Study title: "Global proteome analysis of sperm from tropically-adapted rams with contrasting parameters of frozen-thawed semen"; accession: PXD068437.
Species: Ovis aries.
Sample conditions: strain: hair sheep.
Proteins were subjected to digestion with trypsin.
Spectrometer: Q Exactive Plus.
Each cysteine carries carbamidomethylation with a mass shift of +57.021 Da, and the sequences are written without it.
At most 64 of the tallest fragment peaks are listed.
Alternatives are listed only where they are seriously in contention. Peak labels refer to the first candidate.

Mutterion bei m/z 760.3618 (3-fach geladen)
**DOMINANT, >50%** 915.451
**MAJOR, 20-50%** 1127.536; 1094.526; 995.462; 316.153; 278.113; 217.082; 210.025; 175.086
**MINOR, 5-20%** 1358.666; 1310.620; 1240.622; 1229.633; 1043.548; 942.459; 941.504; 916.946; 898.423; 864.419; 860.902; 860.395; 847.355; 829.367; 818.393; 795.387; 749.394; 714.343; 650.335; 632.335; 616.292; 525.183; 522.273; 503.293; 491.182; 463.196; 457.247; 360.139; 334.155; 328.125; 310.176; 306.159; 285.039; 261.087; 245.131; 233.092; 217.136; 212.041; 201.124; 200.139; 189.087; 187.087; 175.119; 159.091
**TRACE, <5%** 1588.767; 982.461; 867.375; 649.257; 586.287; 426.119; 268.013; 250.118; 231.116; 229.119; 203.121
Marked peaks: y1 +R at 175.12, y4 +LQS at 503.29, y5 +E at 632.34, y7 +GE at 818.39, y8 +P at 915.45, y9 +K at 1043.55, y9++ at 522.27, y10 +W at 1229.63, y11 +E at 1358.67, y13 +TE at 1588.77, y14++ +M at 860.40, y15++ +L at 916.95, y16++ +M at 982.46, b2 +SE at 217.08, b3 +V at 316.15, y8-NH3 at 898.42, a2 at 189.09, internal TEE at 360.14, internal MTEE at 491.18, Imm-W at 159.09, y14++ 13C at 860.90
Rank 1: SEVMLMTEEWKPGEELQSR
How sure: 99%
Modifications: none
Precursor error: +1.1 ppm
Intensity explained: 42%
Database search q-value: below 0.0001
Observed mass: 2278.064 Da
Stretches of unproven order: S1-E2, T7-E8, G13-E14, L16-S18
Looks chimeric with: YNLGQLDQEFYK, charge 2, m/z 759.37; its peaks: b2 at 278.11, y2 at 310.18, y3 at 457.25, y4 at 586.29, y5 at 714.34, y6 at 829.37, y7 at 942.46, y9 at 1127.54, y10 at 1240.62